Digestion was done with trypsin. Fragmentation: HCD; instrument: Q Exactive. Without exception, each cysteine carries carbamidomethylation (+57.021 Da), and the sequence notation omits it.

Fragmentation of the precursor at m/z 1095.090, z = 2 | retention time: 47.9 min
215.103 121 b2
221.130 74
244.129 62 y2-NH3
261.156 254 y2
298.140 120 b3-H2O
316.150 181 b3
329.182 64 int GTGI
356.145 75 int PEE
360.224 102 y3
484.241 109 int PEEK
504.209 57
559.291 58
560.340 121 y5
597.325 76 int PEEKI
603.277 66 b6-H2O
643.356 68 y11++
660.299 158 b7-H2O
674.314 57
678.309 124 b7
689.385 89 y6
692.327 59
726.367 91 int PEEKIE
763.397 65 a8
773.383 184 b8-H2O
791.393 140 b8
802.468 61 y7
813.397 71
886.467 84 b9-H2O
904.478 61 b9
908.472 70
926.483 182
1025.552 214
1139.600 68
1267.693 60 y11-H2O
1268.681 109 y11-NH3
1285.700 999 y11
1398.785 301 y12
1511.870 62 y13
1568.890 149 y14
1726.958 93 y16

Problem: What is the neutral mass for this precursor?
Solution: 2188.165 Da, the result of (m/z minus 1.00728) times 2.

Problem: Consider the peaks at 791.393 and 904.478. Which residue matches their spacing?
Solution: Observed difference: 113.085. Matching residue: leucine or isoleucine (L/I). Residue mass: 113.084.

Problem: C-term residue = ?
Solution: Lysine, written K.

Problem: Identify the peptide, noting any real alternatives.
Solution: VDTFGTGIIPEEKIESLVNK (prob. 0.99)

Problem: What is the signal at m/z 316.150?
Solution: The ion observed at m/z 316.150 is b3. It represents the first 3 residues (VDT), charge 1+.

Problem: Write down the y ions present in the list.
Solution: y2, y3, y5, y6, y7, y11, y12, y13, y14 and y16.